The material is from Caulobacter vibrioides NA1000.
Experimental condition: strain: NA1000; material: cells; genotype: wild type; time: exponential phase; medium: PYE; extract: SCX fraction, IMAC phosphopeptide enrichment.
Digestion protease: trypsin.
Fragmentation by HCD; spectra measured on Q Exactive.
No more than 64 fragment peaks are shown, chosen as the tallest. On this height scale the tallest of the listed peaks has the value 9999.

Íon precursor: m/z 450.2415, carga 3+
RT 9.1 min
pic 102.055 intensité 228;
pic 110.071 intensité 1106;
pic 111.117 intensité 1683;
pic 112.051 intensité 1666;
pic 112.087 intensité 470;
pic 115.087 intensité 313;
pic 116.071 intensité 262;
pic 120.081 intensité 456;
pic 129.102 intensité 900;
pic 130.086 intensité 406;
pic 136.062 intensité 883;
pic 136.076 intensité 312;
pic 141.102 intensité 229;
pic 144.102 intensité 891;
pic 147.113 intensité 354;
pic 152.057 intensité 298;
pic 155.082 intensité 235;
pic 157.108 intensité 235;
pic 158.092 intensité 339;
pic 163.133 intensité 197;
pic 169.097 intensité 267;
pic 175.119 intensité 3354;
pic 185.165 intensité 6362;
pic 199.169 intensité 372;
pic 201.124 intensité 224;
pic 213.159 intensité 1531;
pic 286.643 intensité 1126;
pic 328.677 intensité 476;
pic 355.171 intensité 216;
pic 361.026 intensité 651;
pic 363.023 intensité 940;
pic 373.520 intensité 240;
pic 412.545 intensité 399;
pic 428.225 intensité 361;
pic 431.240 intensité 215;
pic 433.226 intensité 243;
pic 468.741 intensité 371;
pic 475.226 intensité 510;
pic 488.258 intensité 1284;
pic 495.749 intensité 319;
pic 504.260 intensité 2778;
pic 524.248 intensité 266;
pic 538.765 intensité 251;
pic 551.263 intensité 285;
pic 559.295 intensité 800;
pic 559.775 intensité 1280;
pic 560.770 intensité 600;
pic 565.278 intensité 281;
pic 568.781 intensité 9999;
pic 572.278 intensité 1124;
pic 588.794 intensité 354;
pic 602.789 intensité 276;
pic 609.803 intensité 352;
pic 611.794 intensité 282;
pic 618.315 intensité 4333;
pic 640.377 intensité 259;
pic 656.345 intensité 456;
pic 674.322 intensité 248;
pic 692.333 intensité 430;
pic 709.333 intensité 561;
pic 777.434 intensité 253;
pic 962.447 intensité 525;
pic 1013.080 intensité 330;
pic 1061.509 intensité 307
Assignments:
102.055: Imm-E
110.071: Imm-H
112.087: Imm-R-NH3
157.108: y1-H2O
158.092: y1-NH3
175.119: y1
185.165: a2
213.159: b2
286.643: y5²⁺
355.171: y6²⁺
412.545: y11³⁺
428.225: int. EAAR
433.226: y7²⁺
468.741: y8²⁺
475.226: y4
495.749: y9-NH3²⁺
504.260: y9²⁺
559.775: y10-H2O²⁺
568.781: y10²⁺
572.278: y5
609.803: y11-NH3²⁺
618.315: y11²⁺
640.377: b6
709.333: y6
777.434: b7
What it could be:
#1 IVEAARHPNADR (99%)
Modifications: none
Monoisotopic mass: 1347.7007 Da
Mass error: +1.4 ppm
Bonds covered: 9 of 11
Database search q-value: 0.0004
Protein's organism: Caulobacter vibrioides
Precursor neutral mass: 1347.703 Da
Residues whose order the peaks leave open: N9-D11